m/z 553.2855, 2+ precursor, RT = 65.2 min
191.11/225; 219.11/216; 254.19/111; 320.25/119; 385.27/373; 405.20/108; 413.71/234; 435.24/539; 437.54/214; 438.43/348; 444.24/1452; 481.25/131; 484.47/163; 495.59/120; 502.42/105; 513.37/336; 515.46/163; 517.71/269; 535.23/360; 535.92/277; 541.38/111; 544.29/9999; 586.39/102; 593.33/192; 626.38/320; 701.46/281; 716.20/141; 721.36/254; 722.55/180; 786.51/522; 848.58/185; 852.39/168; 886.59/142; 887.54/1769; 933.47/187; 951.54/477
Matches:
- AFTC(+57.02)IQMVK(+8.01) (more likely than not, 70%)
- AFTC(+57.02)LQMVK(+8.01) (less likely, 30%)
Precursor neutral mass: 1104.556 Da
Marked peaks (top candidate): [(544.29, "precursor-18^2"), (887.54, "y7"), (444.24, "y7^2"), (435.24, "y7-18^2"), (786.51, "y6"), (951.54, "b8"), (385.27, "y3"), (513.37, "y4"), (626.38, "y5"), (517.71, "y8^2"), (721.36, "b6"), (191.11, "a2"), (219.11, "b2"), (593.33, "b5"), (933.47, "b8-18"), (852.39, "b7"), (254.19, "y2")]

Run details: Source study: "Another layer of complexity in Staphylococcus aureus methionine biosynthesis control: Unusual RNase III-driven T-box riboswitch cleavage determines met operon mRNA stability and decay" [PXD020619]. Species: Staphylococcus aureus subsp. aureus str. Newman. Enzymatic digestion was performed using trypsin. Spectra were acquired by CID fragmentation. Fragments were measured at unit resolution, so match them within 0.5 m/z.